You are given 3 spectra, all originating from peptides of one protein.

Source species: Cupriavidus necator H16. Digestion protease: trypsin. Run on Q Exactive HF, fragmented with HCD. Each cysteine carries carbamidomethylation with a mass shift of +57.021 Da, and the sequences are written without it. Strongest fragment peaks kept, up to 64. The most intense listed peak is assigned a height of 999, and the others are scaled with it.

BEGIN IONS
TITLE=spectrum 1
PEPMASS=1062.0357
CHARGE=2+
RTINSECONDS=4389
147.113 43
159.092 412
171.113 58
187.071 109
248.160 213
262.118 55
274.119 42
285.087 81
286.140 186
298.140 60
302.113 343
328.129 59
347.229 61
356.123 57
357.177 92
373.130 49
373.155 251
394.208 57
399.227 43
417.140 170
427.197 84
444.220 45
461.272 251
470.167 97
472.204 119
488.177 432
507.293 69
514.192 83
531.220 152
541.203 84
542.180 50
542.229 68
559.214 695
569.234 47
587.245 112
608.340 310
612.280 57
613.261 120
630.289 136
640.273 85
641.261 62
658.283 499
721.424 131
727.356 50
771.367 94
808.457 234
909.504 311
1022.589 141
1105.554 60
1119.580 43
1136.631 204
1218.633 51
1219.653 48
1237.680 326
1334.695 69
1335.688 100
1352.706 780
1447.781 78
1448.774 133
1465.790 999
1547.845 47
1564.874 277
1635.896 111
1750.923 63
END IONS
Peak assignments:
147.113 → y1
248.160 → y2
347.229 → y3
461.272 → y4
608.340 → y5
721.424 → y6
808.457 → y7
909.504 → y8
1022.589 → y9
1136.631 → y10
1237.680 → y11
1352.706 → y12
1465.790 → y13
1635.896 → y15
1750.923 → y16
187.071 → b2
373.155 → b3
488.177 → b4
559.214 → b5
658.283 → b6
771.367 → b7
1334.695 → y12-H2O
1335.688 → y12-NH3
1447.781 → y13-H2O
1448.774 → y13-NH3
1547.845 → y14-NH3
470.167 → b4-H2O
541.203 → b5-H2O
640.273 → b6-H2O
531.220 → a5
630.289 → a6
171.113 → internal-AV
262.118 → internal-FN
274.119 → internal-DW-CO
286.140 → internal-DAV
302.113 → internal-DW
417.140 → internal-DWD
159.092 → W immonium
Leading candidate: ADWDAVIDTNLTSLFNVTK
Confidence: 99%
Competing matches: none close

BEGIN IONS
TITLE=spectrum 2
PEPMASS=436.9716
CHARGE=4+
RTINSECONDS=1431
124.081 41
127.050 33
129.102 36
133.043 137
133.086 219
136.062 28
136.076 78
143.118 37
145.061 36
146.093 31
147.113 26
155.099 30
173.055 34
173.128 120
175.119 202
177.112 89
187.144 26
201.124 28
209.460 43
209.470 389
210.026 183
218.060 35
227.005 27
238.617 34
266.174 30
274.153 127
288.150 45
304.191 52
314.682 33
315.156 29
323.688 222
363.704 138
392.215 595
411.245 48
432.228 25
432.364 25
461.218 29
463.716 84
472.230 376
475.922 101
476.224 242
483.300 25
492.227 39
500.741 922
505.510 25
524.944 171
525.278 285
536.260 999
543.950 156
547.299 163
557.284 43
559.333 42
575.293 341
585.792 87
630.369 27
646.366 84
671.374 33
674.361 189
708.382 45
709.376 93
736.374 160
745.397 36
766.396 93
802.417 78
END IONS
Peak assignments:
175.119 → y1
363.704 → y6++
392.215 → y7++
472.230 → y8++
315.156 → y8+++
500.741 → y9++
536.260 → y10++
585.792 → y11++
475.922 → y13+++
524.944 → y14+++
543.950 → y15+++
173.055 → b2
476.224 → b4
238.617 → b4++
575.293 → b5
288.150 → b5++
674.361 → b6
745.397 → b7
802.417 → b8
411.245 → y3-NH3
709.376 → y6-NH3
766.396 → y7-NH3
463.716 → y8-NH3++
492.227 → y9-NH3++
557.284 → b5-H2O
145.061 → a2
547.299 → a5
646.366 → a6
218.060 → internal-GC
133.043 → C(cam) immonium
525.278 → y14+++ M+1
Leading candidate: DGFRVVAGCGPNSPRR
Confidence: 99%
Competing matches: none close

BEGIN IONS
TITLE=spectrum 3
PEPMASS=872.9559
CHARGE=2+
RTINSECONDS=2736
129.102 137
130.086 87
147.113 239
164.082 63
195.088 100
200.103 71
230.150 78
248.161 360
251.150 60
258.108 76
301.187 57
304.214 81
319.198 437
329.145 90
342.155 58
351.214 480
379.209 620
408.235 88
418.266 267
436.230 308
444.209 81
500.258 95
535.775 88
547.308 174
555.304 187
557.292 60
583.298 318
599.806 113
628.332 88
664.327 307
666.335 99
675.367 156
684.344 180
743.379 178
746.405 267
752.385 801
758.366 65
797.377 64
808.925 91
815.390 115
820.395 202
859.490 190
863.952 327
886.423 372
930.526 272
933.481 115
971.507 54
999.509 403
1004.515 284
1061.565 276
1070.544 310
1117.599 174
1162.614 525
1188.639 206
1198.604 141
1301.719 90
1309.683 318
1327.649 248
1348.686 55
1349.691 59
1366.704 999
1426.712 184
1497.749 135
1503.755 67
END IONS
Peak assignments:
147.113 → y1
248.161 → y2
319.198 → y3
418.266 → y4
547.308 → y5
675.367 → y6
746.405 → y7
859.490 → y8
930.526 → y9
1061.565 → y10
1162.614 → y11
1309.683 → y12
1366.704 → y13
1503.755 → y14
752.385 → y14++
808.925 → y15++
379.209 → b4
436.230 → b5
583.298 → b6
684.344 → b7
815.390 → b8
886.423 → b9
999.509 → b10
500.258 → b10++
1070.544 → b11
535.775 → b11++
1198.604 → b12
599.806 → b12++
1327.649 → b13
664.327 → b13++
1426.712 → b14
1497.749 → b15
129.102 → y1-H2O
130.086 → y1-NH3
230.150 → y2-H2O
301.187 → y3-H2O
1348.686 → y13-H2O
743.379 → y14-H2O++
666.335 → b7-H2O
797.377 → b8-H2O
351.214 → a4
408.235 → a5
555.304 → a6
971.507 → a10
863.952 → prec-H2O++
195.088 → internal-HG
200.103 → internal-AQ
251.150 → internal-LH
258.108 → internal-QE
329.145 → internal-AQE
342.155 → internal-HGF
1349.691 → y13-H2O M+1
Leading candidate: AGLHGFTMALAQEVATK
Confidence: 99%
Competing matches: none close
Further peaks fit a co-eluting peptide: TGVDALAIAIGTSHGAYK, charge 2, m/z 872.96; its peaks: b5 444.209, b6 557.292, b7 628.332, y8 820.395, y9 933.481, y10 1004.515, y11 1117.599, y12 1188.639, y13 1301.719

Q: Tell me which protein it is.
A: Acetoacetyl-CoA reductase (phaB, P14697).

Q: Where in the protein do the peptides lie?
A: DGFRVVAGCGPNSPRR (26-41), ADWDAVIDTNLTSLFNVTK (103-121), AGLHGFTMALAQEVATK (158-174).

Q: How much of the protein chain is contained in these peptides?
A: 52 of the 246 residues, or 21%.